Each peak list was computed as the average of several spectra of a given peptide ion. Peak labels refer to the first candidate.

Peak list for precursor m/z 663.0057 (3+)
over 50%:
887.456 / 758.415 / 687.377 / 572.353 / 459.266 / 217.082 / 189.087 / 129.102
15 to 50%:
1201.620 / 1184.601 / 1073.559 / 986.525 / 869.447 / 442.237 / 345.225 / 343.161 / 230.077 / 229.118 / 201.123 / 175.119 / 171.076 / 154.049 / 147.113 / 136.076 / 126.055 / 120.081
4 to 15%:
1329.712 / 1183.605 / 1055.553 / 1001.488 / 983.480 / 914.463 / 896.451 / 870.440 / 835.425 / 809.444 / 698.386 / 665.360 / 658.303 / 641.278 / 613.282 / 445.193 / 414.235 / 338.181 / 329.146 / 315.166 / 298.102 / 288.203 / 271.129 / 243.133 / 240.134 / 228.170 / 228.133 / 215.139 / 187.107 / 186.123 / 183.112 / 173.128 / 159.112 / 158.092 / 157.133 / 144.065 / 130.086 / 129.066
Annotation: 158.092 (y1-NH3+), 159.112 (internal SV-CO), 175.119 (y1+), 187.107 (internal SV), 201.123 (internal VE-CO), 215.139 (internal EL-CO), 228.133 (internal IN), 229.118 (internal VE), 243.133 (internal EL), 288.203 (y2+), 315.166 (internal QSV), 343.161 (internal DIN), 345.225 (y3+), 442.237 (y4-NH3+), 459.266 (y4+), 572.353 (y5+), 687.377 (y6+), 758.415 (y7+), 869.447 (y8-H2O+), 870.440 (y8-NH3+), 887.456 (y8+), 896.451 (b7-H2O+), 914.463 (b7+), 983.480 (b8-H2O+), 986.525 (y9+), 1001.488 (b8+), 1055.553 (y10-H2O+), 1073.559 (y10+), 1183.605 (y11-H2O+), 1184.601 (y11-NH3+), 1201.620 (y11+)
Proposed sequence: NELC[Carbamidomethyl]LRQSVEADINGLR
Confidence: 0.98
Other candidates: none found
Calculated monoisotopic mass: 1985.9953 Da; Species: Homo sapiens; Stretches of unproven order: N1-R6

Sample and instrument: Origin (species): Homo sapiens. Ion dissociation was performed by HCD.